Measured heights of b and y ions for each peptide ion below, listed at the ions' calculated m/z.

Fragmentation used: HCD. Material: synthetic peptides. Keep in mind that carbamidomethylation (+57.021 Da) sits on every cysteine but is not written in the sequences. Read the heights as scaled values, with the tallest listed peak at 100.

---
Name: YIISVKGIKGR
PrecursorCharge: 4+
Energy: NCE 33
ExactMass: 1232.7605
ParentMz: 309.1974
productMz: [175.119,232.140,237.163,265.674,277.155,282.184,329.722,360.235,379.256,422.772,473.319,479.314,530.332,530.341,658.436,757.504,844.536]
abundance: [12,18,1,3,3,3,29,20,8,24,11,6,100,100,49,4,5]
ion: ["y1","y2","y4(2+)","y5(2+)","b2","y8(3+)","y6(2+)","y3","y7(2+)","y8(2+)","y4","y9(2+)","b10(2+)","y5","y6","y7","y8"]

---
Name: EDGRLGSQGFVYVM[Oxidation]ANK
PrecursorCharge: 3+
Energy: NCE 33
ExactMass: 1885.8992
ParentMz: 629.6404
productMz: [147.113,261.156,289.652,332.193,371.184,450.712,479.228,571.283,578.297,628.305,715.337,741.360,821.922,840.428,843.396,900.417,987.497,1044.518,1047.485,1146.554]
abundance: [14,17,3,22,11,9,31,3,51,4,15,100,5,48,17,66,11,10,43,17]
ion: ["y1","y2","y5(2+)","y3","y6(2+)","b9(2+)","y4","b5","y5","b6","b7","y6","y15(2+)","y7","b8","b9","y8","y9","b10","b11"]

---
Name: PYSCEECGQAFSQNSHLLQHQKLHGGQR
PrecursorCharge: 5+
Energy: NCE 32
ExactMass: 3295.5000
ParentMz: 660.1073
productMz: [175.119,261.123,277.643,303.178,348.155,398.233,417.220,462.262,508.186,530.792,554.279,584.984,594.821,627.670,637.229,651.363,656.681,667.363,705.703,707.905,729.382,772.069,776.434,791.076,819.950,844.419,876.972,923.517,926.302,941.001,984.517,1058.051]
abundance: [16,14,5,3,16,6,16,12,23,18,34,9,6,7,38,41,100,28,80,19,82,5,23,15,17,10,23,8,12,11,23,10]
ion: ["y1","b2","y5(2+)","y2","b3","y7(2+)","y4","y8(2+)","b4","y9(2+)","y5","y15(3+)","y10(2+)","y16(3+)","b5","y11(2+)","y17(3+)","y6","y18(3+)","y12(2+)","y19(3+)","y20(3+)","y13(2+)","y21(3+)","y14(2+)","y22(3+)","y15(2+)","y8","b7","y16(2+)","y17(2+)","y18(2+)"]

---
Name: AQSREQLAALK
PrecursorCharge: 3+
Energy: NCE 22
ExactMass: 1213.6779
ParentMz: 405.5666
productMz: [147.113,200.103,201.639,222.122,258.181,260.197,286.643,331.234,350.672,402.271,407.214,442.733,443.236,464.782,478.251,508.298,515.355,572.328,643.414,700.337,813.421,955.496]
abundance: [3,11,1,1,1,2,1,2,2,7,1,1,1,2,1,100,4,17,1,2,1,1]
ion: ["y1","b2","y4(2+)","b4(2+)","y5(2+)","y2","b5(2+)","y3","b6(2+)","y4","b7(2+)","b8(2+)","b4","y8(2+)","b9(2+)","y9(2+)","y5","y10(2+)","y6","b6","b7","b9"]